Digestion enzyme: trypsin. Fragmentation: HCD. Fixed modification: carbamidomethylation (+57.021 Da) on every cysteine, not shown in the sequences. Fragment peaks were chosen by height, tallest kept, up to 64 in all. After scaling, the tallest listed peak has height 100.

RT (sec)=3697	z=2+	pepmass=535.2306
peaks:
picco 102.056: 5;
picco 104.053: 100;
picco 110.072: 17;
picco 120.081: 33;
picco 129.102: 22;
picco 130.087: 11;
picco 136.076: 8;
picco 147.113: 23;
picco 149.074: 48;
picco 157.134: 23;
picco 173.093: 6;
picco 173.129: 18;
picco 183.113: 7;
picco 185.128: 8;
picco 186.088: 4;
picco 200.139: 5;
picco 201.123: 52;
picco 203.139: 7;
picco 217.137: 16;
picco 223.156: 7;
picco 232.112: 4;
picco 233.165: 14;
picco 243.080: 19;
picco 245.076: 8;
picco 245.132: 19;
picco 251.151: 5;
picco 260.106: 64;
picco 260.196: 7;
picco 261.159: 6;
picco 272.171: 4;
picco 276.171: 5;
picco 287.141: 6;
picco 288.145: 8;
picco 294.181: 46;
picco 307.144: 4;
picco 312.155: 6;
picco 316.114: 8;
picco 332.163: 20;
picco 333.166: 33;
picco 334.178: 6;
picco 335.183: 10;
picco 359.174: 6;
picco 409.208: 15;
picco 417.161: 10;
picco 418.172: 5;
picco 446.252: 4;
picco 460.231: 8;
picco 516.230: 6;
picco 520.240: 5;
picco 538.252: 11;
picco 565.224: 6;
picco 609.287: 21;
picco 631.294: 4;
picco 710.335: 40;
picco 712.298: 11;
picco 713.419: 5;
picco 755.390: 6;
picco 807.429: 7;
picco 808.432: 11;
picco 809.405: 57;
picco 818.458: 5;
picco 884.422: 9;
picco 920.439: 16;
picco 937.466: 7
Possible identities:
1. EDIFEECK, probability 0.90
PTMs: only the fixed ones
Theoretical neutral mass: 1068.4434 Da
Bonds covered: 5 of 7
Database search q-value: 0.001
Precursor neutral mass: 1068.447 Da
Order not fixed by the main ion series: E1-D2
Fragment assignments: 120.081 imm F, 147.113 y1, 129.102 y1-H2O, 130.087 y1-NH3, 712.298 y5, 245.076 b2, 565.224 y4, 102.056 a1, 418.172 y3-H2O, 307.144 y2